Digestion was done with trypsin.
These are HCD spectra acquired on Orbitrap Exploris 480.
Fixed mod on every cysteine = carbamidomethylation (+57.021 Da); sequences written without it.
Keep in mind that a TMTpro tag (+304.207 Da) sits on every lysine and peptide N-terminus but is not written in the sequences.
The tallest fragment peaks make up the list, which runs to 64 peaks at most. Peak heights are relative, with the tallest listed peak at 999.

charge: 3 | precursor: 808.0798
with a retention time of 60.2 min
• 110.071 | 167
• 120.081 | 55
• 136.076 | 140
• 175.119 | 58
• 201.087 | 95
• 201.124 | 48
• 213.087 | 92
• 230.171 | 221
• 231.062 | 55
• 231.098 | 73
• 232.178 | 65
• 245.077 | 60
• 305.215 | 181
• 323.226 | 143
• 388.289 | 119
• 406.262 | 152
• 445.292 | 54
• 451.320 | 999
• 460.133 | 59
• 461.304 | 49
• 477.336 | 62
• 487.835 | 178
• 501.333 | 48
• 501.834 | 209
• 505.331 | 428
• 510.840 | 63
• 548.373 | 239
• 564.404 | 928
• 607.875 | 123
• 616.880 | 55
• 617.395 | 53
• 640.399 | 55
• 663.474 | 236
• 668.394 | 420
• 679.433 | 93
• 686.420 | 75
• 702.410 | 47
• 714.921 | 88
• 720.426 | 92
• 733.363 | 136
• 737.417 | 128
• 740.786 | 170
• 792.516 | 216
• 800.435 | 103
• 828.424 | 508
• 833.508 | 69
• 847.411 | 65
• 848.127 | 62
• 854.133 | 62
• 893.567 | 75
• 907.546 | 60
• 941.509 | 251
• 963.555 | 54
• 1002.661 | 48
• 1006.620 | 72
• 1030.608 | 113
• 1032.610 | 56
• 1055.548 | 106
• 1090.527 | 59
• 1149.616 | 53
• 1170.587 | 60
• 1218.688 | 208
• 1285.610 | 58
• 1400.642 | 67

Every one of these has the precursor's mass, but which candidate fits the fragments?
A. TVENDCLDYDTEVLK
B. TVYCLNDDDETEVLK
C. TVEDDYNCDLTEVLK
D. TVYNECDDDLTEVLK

(B)

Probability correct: 99%
Identified fragments: Y immonium (136.076), ET-H2O internal (213.087), DD internal (231.062), ET internal (231.098), DE internal (245.077), cleaved tag (305.215), b(1) (406.262), y(1) (451.320), NDDD internal (460.133), a(2) (477.336), b(2) (505.331), y(2) (564.404), a(3) (640.399), y(3) (663.474), b(3) (668.394), y(4) (792.516), a(4) (800.435), b(4) (828.424), y(5) (893.567), b(5) (941.509), b(6) (1055.548), b(7) (1170.587), b(8) (1285.610), b(9) (1400.642)